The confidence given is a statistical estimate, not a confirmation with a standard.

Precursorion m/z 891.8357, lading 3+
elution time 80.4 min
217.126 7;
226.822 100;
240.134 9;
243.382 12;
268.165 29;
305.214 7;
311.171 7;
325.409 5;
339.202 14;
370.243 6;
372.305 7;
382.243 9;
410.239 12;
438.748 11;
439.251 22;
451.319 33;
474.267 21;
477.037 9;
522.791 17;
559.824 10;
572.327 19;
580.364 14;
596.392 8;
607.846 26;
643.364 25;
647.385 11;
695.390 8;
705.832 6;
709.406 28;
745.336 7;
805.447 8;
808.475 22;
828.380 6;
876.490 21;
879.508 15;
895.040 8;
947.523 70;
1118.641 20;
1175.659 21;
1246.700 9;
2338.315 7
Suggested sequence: [+304.2071]-WGVSAAAPVAAAAAGPAAAVEEK[+304.2071] (confidence 0.99)
PTMs: a TMTpro tag on the N-terminus and a TMTpro tag on K23
Formula: C108[13C]14H195N27[15N]4O35
Monoisotopic mass: 2672.4783 Da
Error: +2.6 ppm
Bonds covered: 12 of 22
Organism: Bdellovibrio bacteriovorus
Observed mass: 2672.485 Da
Fragment matches: {"947.523": "b7", "451.319": "y1", "268.165": "int. APV", "709.406": "y3", "808.475": "y4", "876.490": "b6", "1175.659": "y9", "1118.641": "y8", "879.508": "y5", "339.202": "int. AAPV", "580.364": "y2", "410.239": "int. PVAAA", "647.385": "b3", "559.824": "y8(2+)", "240.134": "int. AAP", "1246.700": "y10", "805.447": "b5", "311.171": "int. AAAP", "305.214": "tag ion"}

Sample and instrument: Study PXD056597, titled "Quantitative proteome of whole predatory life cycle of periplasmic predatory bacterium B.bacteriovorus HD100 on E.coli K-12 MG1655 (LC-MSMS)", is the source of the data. The material is from Bdellovibrio bacteriovorus HD100. Protease for the digest: trypsin. MS instrument: Orbitrap Fusion Lumos.